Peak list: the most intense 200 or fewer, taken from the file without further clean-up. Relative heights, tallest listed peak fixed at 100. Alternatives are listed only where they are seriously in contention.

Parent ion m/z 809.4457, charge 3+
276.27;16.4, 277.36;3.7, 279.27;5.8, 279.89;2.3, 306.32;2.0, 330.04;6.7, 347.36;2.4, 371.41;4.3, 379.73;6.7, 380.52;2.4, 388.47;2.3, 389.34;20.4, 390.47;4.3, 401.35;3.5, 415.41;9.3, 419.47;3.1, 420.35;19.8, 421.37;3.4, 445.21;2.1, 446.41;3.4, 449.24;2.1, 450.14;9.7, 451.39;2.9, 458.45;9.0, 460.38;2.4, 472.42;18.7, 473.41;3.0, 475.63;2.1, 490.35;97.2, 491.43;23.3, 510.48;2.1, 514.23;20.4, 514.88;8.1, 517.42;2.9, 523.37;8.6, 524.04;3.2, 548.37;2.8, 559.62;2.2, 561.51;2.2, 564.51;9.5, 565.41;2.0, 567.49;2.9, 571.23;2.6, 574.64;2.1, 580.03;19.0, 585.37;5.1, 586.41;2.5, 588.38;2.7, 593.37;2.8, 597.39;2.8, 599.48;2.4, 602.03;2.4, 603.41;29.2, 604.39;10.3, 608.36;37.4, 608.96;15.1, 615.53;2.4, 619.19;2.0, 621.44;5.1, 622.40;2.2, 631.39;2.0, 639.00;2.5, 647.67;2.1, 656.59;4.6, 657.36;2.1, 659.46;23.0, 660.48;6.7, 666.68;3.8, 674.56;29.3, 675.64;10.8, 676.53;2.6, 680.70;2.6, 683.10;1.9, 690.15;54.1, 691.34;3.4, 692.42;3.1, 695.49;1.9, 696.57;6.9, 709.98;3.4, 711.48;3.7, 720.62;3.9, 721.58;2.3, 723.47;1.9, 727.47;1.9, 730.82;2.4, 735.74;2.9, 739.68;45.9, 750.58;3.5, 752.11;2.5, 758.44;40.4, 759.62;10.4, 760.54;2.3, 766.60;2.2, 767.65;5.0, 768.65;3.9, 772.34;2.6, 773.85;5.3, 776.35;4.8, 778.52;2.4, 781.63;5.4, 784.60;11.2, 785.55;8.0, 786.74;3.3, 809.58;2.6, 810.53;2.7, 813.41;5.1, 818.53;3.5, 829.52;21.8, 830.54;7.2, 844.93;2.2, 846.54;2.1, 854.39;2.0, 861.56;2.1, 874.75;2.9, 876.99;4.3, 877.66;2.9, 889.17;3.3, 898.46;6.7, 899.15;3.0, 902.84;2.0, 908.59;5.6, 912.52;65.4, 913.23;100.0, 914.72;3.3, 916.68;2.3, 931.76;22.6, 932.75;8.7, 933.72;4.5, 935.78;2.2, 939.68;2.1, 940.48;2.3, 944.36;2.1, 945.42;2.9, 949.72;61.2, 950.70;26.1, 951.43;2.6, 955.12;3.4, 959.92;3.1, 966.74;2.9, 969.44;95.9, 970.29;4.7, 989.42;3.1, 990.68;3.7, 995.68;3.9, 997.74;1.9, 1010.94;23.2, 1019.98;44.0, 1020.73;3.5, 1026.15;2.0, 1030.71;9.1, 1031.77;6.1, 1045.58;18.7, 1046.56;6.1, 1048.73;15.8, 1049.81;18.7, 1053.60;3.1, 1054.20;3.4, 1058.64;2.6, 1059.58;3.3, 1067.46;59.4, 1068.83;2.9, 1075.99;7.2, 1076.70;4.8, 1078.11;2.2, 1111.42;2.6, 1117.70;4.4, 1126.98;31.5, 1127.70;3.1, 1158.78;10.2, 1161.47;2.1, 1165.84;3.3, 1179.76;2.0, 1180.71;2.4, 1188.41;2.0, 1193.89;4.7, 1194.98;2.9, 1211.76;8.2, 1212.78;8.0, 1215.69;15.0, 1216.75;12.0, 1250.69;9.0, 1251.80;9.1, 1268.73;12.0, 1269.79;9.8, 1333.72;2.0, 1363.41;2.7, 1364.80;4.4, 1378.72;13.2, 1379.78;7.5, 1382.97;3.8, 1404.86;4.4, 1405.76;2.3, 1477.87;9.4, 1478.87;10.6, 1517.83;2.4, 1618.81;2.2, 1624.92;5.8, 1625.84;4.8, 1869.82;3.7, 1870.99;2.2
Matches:
1. (itraq8)-DPAAVASELGYVFQAITLTR | 99%
PTMs: an iTRAQ 8-plex tag on the N-terminus
Elemental formula: C103[13C]7H176N27[15N]O33
Mass error: -0.3 ppm
Matched intensity: 62%
Backbone bonds with an ion: 18 of 19
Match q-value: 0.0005
Protein: Uroporphyrinogen decarboxylase (Urod, P32362)
Protein positions: 120-139
Measured neutral mass: 2425.315 Da
Residues whose order the peaks leave open: S7-E8
What each peak is:
m/z 490.35: y(4)
m/z 969.44: b(16)^2
m/z 912.52: b(15)^2
m/z 949.72: y(8)
m/z 1067.46: b(18)-H2O^2
m/z 690.15: b(11)^2
m/z 739.68: b(12)^2
m/z 1019.98: b(17)^2
m/z 758.44: b(5)
m/z 608.36: b(10)^2
m/z 1126.98: b(19)^2
m/z 674.56: y(6)
m/z 603.41: y(5)
m/z 950.70: y(8) iso1
m/z 491.43: y(4) iso1
m/z 659.46: b(4)
m/z 829.52: b(6)
m/z 389.34: y(3)
m/z 420.35: b(1)
m/z 580.03: b(9)^2
m/z 1045.58: b(8)
m/z 472.42: y(4)-H2O
m/z 276.27: y(2)
m/z 1048.73: y(9)
m/z 1215.69: b(10)
m/z 1378.72: b(11)
m/z 1216.75: b(10) iso1
m/z 1268.73: y(11)
m/z 784.60: y(7)-H2O
m/z 675.64: y(6) iso1
m/z 1478.87: b(12) iso1
m/z 759.62: b(5) iso1
m/z 604.39: y(5) iso1
m/z 1158.78: b(9)
m/z 1269.79: y(11) iso1
m/z 1477.87: b(12)
m/z 415.41: b(6)^2
m/z 1030.71: y(9)-H2O
m/z 523.37: b(8)^2
m/z 1211.76: y(10)
m/z 1379.78: b(11) iso1
m/z 830.54: b(6) iso1
m/z 660.48: b(4) iso1
m/z 1031.77: y(9)-H2O iso1
m/z 1046.56: b(8) iso1
m/z 1624.92: b(13)
m/z 1625.84: b(13) iso1
m/z 390.47: y(3) iso1
m/z 421.37: b(1) iso1
m/z 517.42: b(2)
m/z 588.38: b(3)

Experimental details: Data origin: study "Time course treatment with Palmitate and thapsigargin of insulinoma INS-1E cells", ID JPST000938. The sample analysed here came from Rattus rattus. Conditions of this sample: material: INS-1E insulinoma cells; strain: INS-1E. Digest: trypsin. Acquired on LTQ Orbitrap Velos with CID. Fragment m/z values are accurate only to about 0.5.